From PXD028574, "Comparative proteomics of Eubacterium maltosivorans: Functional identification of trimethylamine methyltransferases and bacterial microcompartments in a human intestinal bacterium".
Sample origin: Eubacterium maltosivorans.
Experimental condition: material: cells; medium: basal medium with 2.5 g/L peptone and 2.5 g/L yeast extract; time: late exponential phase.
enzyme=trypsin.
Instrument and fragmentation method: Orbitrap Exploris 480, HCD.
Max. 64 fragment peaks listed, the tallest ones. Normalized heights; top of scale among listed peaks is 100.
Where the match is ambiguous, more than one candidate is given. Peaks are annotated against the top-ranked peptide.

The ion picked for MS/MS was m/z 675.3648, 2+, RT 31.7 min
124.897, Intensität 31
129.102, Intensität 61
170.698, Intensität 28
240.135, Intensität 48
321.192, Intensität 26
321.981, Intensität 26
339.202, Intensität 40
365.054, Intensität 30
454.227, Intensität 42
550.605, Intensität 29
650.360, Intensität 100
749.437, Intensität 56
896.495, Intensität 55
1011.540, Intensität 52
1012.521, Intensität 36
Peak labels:
650.36 y(6)
749.44 y(7)
896.50 y(8)
1011.54 y(9)
240.14 b(2)
454.23 b(4)
339.20 b(3)
321.19 b(3)-H2O
Peptide: [-17.0265]-QKVDFVAASFVR
Confidence: 90%
Elemental formula: C63H96N16O17 | Calculated mass: 1348.7139 Da | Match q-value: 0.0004 | From protein: Pyruvate kinase (pyk, A0A4P9C721) | Location: 182-193 | Species: Eubacterium maltosivorans